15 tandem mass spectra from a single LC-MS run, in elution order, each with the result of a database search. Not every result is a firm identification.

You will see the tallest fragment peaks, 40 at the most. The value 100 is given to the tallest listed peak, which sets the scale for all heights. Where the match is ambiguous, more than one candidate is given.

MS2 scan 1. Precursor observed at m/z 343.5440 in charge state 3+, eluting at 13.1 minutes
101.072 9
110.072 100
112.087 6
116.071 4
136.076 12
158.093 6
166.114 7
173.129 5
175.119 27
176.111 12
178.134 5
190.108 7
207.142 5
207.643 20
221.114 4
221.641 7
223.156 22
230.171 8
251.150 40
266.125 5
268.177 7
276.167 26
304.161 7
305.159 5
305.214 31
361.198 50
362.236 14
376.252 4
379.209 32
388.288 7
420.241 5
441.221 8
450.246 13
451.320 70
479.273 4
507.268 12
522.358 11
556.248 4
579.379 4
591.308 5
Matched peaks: 451.320 -> y1 +K[TMTpro]; 522.358 -> y2 +A; 579.379 -> y3 +G; 251.150 -> b2 +HL; 379.209 -> b3 +Q; 190.108 -> b3²⁺; 450.246 -> b4 +A; 507.268 -> b5 +G; 361.198 -> b3-H2O; 223.156 -> a2; 479.273 -> a5; 101.072 -> imm(Q); 110.072 -> imm(H); 305.214 -> cleaved tag
Peptide call: HLQAGAK[TMTpro]
Confidence: probable, 95%
Also possible: none close
Precursor error: +0.2 ppm; Precursor neutral mass: 1027.610 Da

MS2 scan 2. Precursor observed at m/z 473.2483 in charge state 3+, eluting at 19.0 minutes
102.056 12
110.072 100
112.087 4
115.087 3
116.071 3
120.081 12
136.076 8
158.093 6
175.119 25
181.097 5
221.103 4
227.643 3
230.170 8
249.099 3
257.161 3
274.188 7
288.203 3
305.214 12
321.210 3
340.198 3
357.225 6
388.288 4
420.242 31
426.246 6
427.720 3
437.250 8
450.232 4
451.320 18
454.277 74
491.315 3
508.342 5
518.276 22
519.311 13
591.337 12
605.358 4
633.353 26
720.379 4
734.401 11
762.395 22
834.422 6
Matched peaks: 175.119 -> y1 +R; 274.188 -> y2 +V; 518.276 -> y4 +PM[Oxidation]; 420.242 -> b1 +[TMTpro]-D; 519.311 -> b2 +V; 633.353 -> b3 +N; 762.395 -> b4 +E; 450.232 -> b5²⁺ +H; 158.093 -> y1-NH3; 257.161 -> y2-NH3; 357.225 -> y3-CH4SO; 454.277 -> y4-CH4SO; 591.337 -> y5-CH4SO; 720.379 -> y6-CH4SO; 834.422 -> y7-CH4SO; 491.315 -> a2; 605.358 -> a3; 734.401 -> a4; 102.056 -> imm(E); 110.072 -> imm(H); 112.087 -> imm(R-NH3); 305.214 -> cleaved tag
Peptide call: [TMTpro]-DVNEHPM[Oxidation]VR picked at isotope +1
Confidence: confident, 99%
Also possible: none close
Precursor neutral mass: 1416.723 Da (M+1 peak)

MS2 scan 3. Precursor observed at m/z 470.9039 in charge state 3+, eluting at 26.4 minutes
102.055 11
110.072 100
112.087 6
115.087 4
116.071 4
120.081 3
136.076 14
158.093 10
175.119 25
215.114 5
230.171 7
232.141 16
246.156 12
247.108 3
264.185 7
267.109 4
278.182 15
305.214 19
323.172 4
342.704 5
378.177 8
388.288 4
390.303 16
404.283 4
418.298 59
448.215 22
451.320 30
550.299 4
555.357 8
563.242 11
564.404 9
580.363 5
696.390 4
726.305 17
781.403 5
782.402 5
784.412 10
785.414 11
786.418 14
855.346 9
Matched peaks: 175.119 -> y1 +R; 232.141 -> y2 +G; 448.215 -> y4 +SE; 563.242 -> y5 +D; 726.305 -> y6 +Y; 855.346 -> y7 +E; 418.298 -> b1 +[TMTpro]-L; 555.357 -> b2 +H; 278.182 -> b2²⁺; 342.704 -> b3²⁺ +E; 158.093 -> y1-NH3; 215.114 -> y2-NH3; 390.303 -> a1; 267.109 -> internal HE; 102.055 -> imm(E); 110.072 -> imm(H); 112.087 -> imm(R-NH3); 136.076 -> imm(Y); 305.214 -> cleaved tag
Peptide call: [TMTpro]-LHEYDSEGR picked at isotope +1
Confidence: confident, 99%
Also possible: none close
Precursor neutral mass: 1409.690 Da (M+1 peak)

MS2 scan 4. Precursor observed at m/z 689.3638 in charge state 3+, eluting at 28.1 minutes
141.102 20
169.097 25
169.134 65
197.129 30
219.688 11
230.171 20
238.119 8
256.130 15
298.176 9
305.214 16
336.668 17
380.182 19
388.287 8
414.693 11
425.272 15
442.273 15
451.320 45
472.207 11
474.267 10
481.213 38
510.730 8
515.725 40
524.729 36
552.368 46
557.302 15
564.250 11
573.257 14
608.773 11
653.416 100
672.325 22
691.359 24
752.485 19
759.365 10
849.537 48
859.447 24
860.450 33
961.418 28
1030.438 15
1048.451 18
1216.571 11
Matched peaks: 451.320 -> y1 +K[TMTpro]; 552.368 -> y2 +T; 653.416 -> y3 +T; 752.485 -> y4 +V; 849.537 -> y5 +P; 425.272 -> y5²⁺; 442.273 -> b1 +[TMTpro]-H; 557.302 -> b2 +D; 672.325 -> b3 +D; 336.668 -> b3²⁺; 759.365 -> b4 +S; 380.182 -> b4²⁺; 961.418 -> b6 +SD; 481.213 -> b6²⁺; 1048.451 -> b7 +S; 524.729 -> b7²⁺; 573.257 -> b8²⁺ +P; 608.773 -> b9²⁺ +A; 414.693 -> b5-H2O²⁺; 472.207 -> b6-H2O²⁺; 1030.438 -> b7-H2O; 515.725 -> b7-H2O²⁺; 564.250 -> b8-H2O²⁺; 141.102 -> internal PA-CO; 169.097 -> internal PA; 169.134 -> internal PV-CO; 197.129 -> internal PV; 238.119 -> internal SPA-H2O; 256.130 -> internal SPA; 298.176 -> internal PVT; 305.214 -> cleaved tag
Peptide call: [TMTpro]-HDDSSDSPAPVTTK[TMTpro] picked at isotope +1
Confidence: confident, 99%
Also possible: none close
Precursor neutral mass: 2065.070 Da (M+1 peak)

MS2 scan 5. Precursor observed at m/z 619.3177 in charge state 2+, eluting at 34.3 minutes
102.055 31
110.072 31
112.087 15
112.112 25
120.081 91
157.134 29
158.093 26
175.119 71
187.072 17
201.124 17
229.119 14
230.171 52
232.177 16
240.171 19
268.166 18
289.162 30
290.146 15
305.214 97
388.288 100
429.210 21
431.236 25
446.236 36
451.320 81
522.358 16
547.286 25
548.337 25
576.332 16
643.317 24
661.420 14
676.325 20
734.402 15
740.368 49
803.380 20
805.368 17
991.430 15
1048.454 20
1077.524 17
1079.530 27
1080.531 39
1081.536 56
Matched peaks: 175.119 -> y1 +R; 289.162 -> y3 +GG; 803.380 -> y8; 158.093 -> y1-NH3; 102.055 -> imm(E); 112.087 -> imm(R-NH3); 305.214 -> cleaved tag
Peptide call: [TMTpro]-EAGWAEGGR picked at isotope +1
Confidence: possible, 50%
Also possible: something unlisted - possible, 50%
Precursor neutral mass: 1236.621 Da (M+1 peak)

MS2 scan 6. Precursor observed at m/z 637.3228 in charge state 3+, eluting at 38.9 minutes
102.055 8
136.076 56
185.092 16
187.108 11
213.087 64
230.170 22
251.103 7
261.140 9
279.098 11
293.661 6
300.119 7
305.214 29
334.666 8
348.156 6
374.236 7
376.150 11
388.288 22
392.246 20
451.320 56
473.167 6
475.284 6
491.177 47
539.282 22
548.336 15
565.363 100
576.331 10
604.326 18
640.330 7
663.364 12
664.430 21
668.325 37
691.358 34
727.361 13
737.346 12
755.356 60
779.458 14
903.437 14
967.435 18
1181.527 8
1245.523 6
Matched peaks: 451.320 -> y1 +K[TMTpro]; 565.363 -> y2 +N; 664.430 -> y3 +V; 779.458 -> y4 +D; 392.246 -> b1 +[TMTpro]-S; 539.282 -> b2 +M[Oxidation]; 668.325 -> b3 +E; 755.356 -> b4 +S; 967.435 -> b6 +PD; 1245.523 -> b8 +YD; 548.336 -> y2-NH3; 475.284 -> b2-CH4SO; 604.326 -> b3-CH4SO; 691.358 -> b4-CH4SO; 737.346 -> b4-H2O; 903.437 -> b6-CH4SO; 1181.527 -> b8-CH4SO; 640.330 -> a3; 727.361 -> a4; 185.092 -> internal SP; 213.087 -> internal PD; 251.103 -> internal DY-CO; 279.098 -> internal DY; 300.119 -> internal SPD; 376.150 -> internal PDY; 491.177 -> internal PDYD; 102.055 -> imm(E); 136.076 -> imm(Y); 305.214 -> cleaved tag
Peptide call: [TMTpro]-SM[Oxidation]ESPDYDVNK[TMTpro] picked at isotope +1
Confidence: confident, 99%
Also possible: none close
Precursor neutral mass: 1908.947 Da (M+1 peak)

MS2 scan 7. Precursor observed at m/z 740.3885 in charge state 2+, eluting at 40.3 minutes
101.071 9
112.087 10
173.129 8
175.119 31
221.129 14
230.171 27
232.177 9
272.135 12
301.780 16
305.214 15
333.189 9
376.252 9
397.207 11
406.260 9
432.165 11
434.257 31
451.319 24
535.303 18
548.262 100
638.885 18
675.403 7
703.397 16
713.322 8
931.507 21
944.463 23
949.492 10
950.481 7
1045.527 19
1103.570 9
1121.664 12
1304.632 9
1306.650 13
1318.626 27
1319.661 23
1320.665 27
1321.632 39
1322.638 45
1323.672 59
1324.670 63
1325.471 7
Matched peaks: 175.119 -> y1 +R; 548.262 -> y4 +VC[Carbamidomethyl]N; 944.463 -> y8; 434.257 -> b1 +[TMTpro]-E; 535.303 -> b2 +T; 703.397 -> b4 +PA; 931.507 -> b6 +ID; 272.135 -> y2-NH3; 432.165 -> y3-NH3; 406.260 -> a1; 675.403 -> a4; 397.207 -> internal PAID; 112.087 -> imm(R-NH3); 305.214 -> cleaved tag
Peptide call: [TMTpro]-ETPAIDVC[Carbamidomethyl]NR picked at isotope +1
Confidence: confident, 99%
Also possible: none close
Taxon: Arabidopsis thaliana; Precursor neutral mass: 1478.762 Da (M+1 peak)

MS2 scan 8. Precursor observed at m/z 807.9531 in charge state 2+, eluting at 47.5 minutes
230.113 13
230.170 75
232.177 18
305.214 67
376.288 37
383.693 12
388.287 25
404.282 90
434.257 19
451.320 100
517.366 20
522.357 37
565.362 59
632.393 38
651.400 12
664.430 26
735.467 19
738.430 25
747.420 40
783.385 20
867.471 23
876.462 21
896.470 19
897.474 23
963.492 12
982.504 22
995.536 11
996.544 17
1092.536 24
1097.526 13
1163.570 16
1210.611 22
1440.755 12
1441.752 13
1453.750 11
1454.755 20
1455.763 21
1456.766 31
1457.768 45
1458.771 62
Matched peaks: 451.320 -> y1 +K[TMTpro]; 522.357 -> y2 +A; 651.400 -> y3 +E; 738.430 -> y4 +S; 867.471 -> y5 +E; 982.504 -> y6 +D; 1097.526 -> y7 +D; 1210.611 -> y8 +L; 404.282 -> b1 +[TMTpro]-V; 517.366 -> b2 +L; 632.393 -> b3 +D; 747.420 -> b4 +D; 876.462 -> b5 +E; 963.492 -> b6 +S; 1092.536 -> b7 +E; 1163.570 -> b8 +A; 376.288 -> a1; 305.214 -> cleaved tag
Peptide call: [TMTpro]-VLDDESEAK[TMTpro] picked at isotope +1
Confidence: confident, 99%
Also possible: none close
Precursor neutral mass: 1613.892 Da (M+1 peak)

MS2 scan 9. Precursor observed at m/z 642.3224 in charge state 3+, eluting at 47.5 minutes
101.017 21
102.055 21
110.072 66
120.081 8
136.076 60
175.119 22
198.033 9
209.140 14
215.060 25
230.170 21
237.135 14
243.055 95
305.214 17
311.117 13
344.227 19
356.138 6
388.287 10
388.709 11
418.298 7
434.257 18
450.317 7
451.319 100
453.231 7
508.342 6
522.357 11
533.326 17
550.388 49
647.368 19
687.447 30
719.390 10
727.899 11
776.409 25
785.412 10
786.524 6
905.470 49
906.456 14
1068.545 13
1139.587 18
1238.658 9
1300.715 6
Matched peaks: 175.119 -> y1 +R; 533.326 -> b2 +[TMTpro]-VE; 647.368 -> b3 +N; 776.409 -> b4 +E; 102.055 -> imm(E); 305.214 -> cleaved tag
Peptide call: [TMTpro]-VENEEGDGATRERR picked at isotope +3
Confidence: likely, 75%
Also possible: something unlisted - unlikely, 25%
Precursor neutral mass: 1923.945 Da (M+3 peak)

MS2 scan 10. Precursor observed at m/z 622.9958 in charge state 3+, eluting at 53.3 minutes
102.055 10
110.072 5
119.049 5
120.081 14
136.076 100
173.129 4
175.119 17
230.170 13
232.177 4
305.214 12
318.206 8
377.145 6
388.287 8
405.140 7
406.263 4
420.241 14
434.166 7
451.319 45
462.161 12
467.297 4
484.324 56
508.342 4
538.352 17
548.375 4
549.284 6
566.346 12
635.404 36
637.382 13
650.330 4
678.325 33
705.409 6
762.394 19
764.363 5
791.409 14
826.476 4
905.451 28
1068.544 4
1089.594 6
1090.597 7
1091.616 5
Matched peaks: 451.319 -> y1 +K[TMTpro]; 538.352 -> y2 +S; 635.404 -> y3 +P; 318.206 -> y3²⁺; 420.241 -> b1 +[TMTpro]-D; 549.284 -> b2 +E; 678.325 -> b3 +E; 791.409 -> b4 +I; 905.451 -> b5 +N; 650.330 -> a3; 102.055 -> imm(E); 136.076 -> imm(Y); 305.214 -> cleaved tag
Peptide call: [TMTpro]-DEEINYYPSK[TMTpro] picked at isotope +1
Confidence: confident, 99%
Also possible: none close
Precursor neutral mass: 1865.966 Da (M+1 peak)

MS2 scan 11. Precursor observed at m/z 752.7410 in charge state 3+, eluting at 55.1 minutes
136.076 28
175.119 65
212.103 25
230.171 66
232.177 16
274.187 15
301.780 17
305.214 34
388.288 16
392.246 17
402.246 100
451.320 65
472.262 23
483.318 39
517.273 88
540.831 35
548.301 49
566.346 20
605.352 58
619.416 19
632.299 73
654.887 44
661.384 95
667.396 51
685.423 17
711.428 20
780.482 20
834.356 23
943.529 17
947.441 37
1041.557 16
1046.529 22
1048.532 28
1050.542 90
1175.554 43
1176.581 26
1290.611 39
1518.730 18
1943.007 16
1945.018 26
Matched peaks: 175.119 -> y1 +R; 274.187 -> y2 +V; 402.246 -> y3 +Q; 517.273 -> y4 +D; 632.299 -> y5 +D; 834.356 -> y7 +SD; 947.441 -> y8 +L; 1175.554 -> y10 +EV; 483.318 -> b3²⁺ +[TMTpro]-K[TMTpro]LD; 540.831 -> b4²⁺ +D; 605.352 -> b5²⁺ +E; 654.887 -> b6²⁺ +V; 711.428 -> b7²⁺ +L; 305.214 -> cleaved tag
Peptide call: [TMTpro]-K[TMTpro]LDDEVLSDDDQVR picked at isotope +1
Confidence: confident, 99%
Also possible: none close
Precursor neutral mass: 2255.201 Da (M+1 peak)

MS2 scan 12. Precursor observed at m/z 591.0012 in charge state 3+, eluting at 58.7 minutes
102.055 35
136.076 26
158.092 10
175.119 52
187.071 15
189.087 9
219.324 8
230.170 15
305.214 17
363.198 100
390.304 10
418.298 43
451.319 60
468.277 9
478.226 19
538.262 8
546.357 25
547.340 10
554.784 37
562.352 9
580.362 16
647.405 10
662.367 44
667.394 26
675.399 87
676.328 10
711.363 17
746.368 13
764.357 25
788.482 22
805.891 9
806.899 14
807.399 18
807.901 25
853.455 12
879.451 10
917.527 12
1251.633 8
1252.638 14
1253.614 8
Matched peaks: 451.319 -> y1 +K[TMTpro]; 580.362 -> y2 +E; 667.394 -> y3 +S; 853.455 -> y5 +GE; 418.298 -> b1 +[TMTpro]-L; 546.357 -> b2 +Q; 675.399 -> b3 +E; 788.482 -> b4 +L; 917.527 -> b5 +E; 562.352 -> y2-H2O; 390.304 -> a1; 647.405 -> a3; 102.055 -> imm(E); 305.214 -> cleaved tag
Peptide call: [TMTpro]-LQELEGESEK[TMTpro] picked at isotope +1
Confidence: confident, 99%
Also possible: none close
Precursor neutral mass: 1769.982 Da (M+1 peak)

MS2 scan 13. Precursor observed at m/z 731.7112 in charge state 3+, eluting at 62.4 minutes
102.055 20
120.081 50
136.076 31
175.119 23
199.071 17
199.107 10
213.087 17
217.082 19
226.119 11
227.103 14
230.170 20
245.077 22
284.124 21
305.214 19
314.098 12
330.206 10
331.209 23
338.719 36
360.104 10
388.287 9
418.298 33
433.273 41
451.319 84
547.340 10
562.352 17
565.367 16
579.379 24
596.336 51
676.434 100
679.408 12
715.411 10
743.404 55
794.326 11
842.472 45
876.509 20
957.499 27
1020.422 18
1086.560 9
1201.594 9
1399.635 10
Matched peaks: 451.319 -> y1 +K[TMTpro]; 579.379 -> y2 +Q; 676.434 -> y3 +P; 338.719 -> y3²⁺; 433.273 -> b1 +[TMTpro]-Q; 596.336 -> b2 +Y; 743.404 -> b3 +F; 842.472 -> b4 +V; 957.499 -> b5 +D; 562.352 -> y2-NH3; 330.206 -> y3-NH3²⁺; 1399.635 -> b9-H2O; 715.411 -> a3; 199.071 -> internal DT-H2O; 217.082 -> internal DT; 226.119 -> internal PQ; 245.077 -> internal DE; 360.104 -> internal DED; 102.055 -> imm(E); 120.081 -> imm(F); 136.076 -> imm(Y); 305.214 -> cleaved tag
Peptide call: [TMTpro]-QYFVDEDDTVPQK[TMTpro] picked at isotope +1
Confidence: probable, 90%
Also possible: none close
Precursor neutral mass: 2192.112 Da (M+1 peak)

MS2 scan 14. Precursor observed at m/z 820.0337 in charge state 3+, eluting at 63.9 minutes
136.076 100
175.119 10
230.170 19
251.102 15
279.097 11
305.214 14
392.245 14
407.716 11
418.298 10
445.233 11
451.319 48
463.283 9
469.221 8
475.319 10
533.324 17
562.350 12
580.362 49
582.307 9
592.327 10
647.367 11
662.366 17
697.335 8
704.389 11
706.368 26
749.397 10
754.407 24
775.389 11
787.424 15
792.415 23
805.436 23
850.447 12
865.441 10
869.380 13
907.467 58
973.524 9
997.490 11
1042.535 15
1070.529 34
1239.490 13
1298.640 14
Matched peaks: 175.119 -> y1 +R; 469.221 -> y3 +YM; 582.307 -> y4 +I; 697.335 -> y5 +D; 869.380 -> y7 +GD; 475.319 -> b2 +[TMTpro]-GI; 647.367 -> b4 +GD; 704.389 -> b5 +G; 805.436 -> b6 +T; 1239.490 -> y11-CH4SO; 787.424 -> b6-H2O; 973.524 -> b8-H2O; 136.076 -> imm(Y); 305.214 -> cleaved tag
Peptide call: [TMTpro]-GIGDGTVSYGM[Oxidation]DDGDDIYMR picked at isotope +1
Confidence: probable, 90%
Also possible: none close
Precursor neutral mass: 2457.079 Da (M+1 peak)

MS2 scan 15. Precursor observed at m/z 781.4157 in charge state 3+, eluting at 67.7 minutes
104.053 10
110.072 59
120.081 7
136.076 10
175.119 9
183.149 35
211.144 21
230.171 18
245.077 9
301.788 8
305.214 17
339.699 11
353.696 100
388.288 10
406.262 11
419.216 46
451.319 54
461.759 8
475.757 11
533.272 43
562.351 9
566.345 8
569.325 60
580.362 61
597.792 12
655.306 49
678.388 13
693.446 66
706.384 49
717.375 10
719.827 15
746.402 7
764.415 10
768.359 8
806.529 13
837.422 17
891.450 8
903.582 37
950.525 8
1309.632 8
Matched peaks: 451.319 -> y1 +K[TMTpro]; 580.362 -> y2 +E; 693.446 -> y3 +L; 806.529 -> y4 +I; 903.582 -> y5 +P; 406.262 -> b1 +[TMTpro]-T; 569.325 -> b2 +Y; 706.384 -> b3 +H; 353.696 -> b3²⁺; 837.422 -> b4 +M; 419.216 -> b4²⁺; 475.757 -> b5²⁺ +I; 533.272 -> b6²⁺ +D; 597.792 -> b7²⁺ +E; 655.306 -> b8²⁺ +D; 719.827 -> b9²⁺ +E; 768.359 -> b10²⁺ +P; 562.351 -> y2-H2O; 678.388 -> a3; 183.149 -> internal PI-CO; 211.144 -> internal PI; 245.077 -> internal DE; 104.053 -> imm(M); 110.072 -> imm(H); 136.076 -> imm(Y); 305.214 -> cleaved tag
Peptide call: [TMTpro]-TYHMIDEDEPILEK[TMTpro] picked at isotope +1
Confidence: confident, 99%
Also possible: none close
Precursor neutral mass: 2341.225 Da (M+1 peak)

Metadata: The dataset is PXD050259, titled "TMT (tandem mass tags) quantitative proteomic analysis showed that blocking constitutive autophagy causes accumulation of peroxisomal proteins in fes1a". Origin (species): Arabidopsis thaliana. Sample conditions: material: seedlings; medium: MS solid medium. Digestion enzyme: trypsin. Which instrument and fragmentation? Q Exactive HF and HCD.